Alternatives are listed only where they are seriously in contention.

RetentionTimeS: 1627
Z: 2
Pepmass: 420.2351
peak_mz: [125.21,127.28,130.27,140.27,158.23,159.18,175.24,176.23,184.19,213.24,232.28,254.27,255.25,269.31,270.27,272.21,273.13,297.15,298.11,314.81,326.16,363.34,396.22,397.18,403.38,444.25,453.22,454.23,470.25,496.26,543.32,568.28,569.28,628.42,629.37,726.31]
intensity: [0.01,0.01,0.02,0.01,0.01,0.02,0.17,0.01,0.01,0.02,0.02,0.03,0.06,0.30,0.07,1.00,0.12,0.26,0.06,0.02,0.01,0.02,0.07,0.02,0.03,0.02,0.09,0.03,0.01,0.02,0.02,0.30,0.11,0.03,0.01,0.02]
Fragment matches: 175.24 is y1, 254.27 is y2-18, 255.25 is y2-17, 272.21 is y2, 297.15 is y5-18^2, 496.26 is y4-18, 568.28 is b5, 569.28 is b5 13C
Suggested sequence: LDPELPR, probability 0.50; else LPELDPR, probability 0.05
Measured neutral mass: 838.456 Da

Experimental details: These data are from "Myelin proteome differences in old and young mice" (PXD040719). The sample analysed here came from Mus musculus. The sample: strain: C57BL/6J; material: sciatic nerve myelin fraction (pooled nerves); extract: myelin isolated by sucrose gradient ultracentrifugation. The digestion used trypsin. Fragmentation by HCD; spectra measured on Orbitrap Fusion Lumos. Low-resolution MS/MS; allow 0.5 m/z on fragment masses.